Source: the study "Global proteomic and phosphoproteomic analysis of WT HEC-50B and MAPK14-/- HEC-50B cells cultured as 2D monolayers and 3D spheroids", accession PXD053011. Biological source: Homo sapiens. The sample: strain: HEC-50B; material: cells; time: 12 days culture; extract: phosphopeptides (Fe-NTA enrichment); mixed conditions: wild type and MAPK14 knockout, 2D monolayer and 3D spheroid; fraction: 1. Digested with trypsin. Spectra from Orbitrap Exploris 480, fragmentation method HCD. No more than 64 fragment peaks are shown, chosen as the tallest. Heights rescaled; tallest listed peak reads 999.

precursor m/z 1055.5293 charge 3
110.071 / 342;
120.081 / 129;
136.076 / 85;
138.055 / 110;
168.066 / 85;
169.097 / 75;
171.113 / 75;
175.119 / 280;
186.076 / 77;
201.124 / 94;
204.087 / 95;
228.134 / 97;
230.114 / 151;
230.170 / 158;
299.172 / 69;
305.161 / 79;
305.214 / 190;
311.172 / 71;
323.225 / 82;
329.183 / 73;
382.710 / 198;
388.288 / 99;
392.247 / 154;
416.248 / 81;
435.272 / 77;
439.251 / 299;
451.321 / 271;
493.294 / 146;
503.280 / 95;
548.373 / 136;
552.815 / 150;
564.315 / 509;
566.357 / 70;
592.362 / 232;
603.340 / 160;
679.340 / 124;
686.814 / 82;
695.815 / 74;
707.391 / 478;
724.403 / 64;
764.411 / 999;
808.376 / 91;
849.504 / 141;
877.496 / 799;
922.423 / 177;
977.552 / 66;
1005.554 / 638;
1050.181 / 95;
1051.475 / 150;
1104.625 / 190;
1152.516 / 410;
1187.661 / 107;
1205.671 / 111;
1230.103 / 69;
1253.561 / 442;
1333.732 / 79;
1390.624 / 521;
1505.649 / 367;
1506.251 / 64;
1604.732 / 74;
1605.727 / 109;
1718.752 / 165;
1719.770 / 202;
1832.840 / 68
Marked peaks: 175.119 is y1 +R, 435.272 is y3 +LF, 564.315 is y4 +E, 679.340 is y5 +D, 922.423 is y7 +NE, 1051.475 is y8 +E, 1152.516 is y9 +T, 1253.561 is y10 +T, 1390.624 is y11 +H, 695.815 is y11(2+), 1505.649 is y12 +D, 1604.732 is y13 +V, 1718.752 is y14 +N, 392.247 is b1 +(tmtpro)-S, 493.294 is b2 +T, 592.362 is b3 +V, 707.391 is b4 +D, 764.411 is b5 +G, 877.496 is b6 +L, 1005.554 is b7 +Q, 1104.625 is b8 +V, 1205.671 is b9 +T, 1333.732 is b10 +Q, 305.161 is y2-NH3, 686.814 is y11-H2O(2+), 1187.661 is b9-H2O, 849.504 is a6, 171.113 is int. GL, 201.124 is int. TV, 228.134 is int. QV, 230.114 is int. TQ, 299.172 is int. GLQ, 311.172 is int. QVT-H2O, 329.183 is int. QVT, 110.071 is immonium H, 120.081 is immonium F, 305.214 is intact tag, 1605.727 is y13 isotope, 1719.770 is y14 isotope
Ranking:
* (tmtpro)-STVDGLQVTQLNVDHTTENEDELFR (very high, 99%)
Elemental formula: C128[13C]7H215N35[15N]2O50
Calculated monoisotopic mass: 3163.5594 Da
Explained intensity: 76%
Cleavages seen: 22 of 24
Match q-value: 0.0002
Protein's organism: Homo sapiens
Precursor neutral mass: 3163.566 Da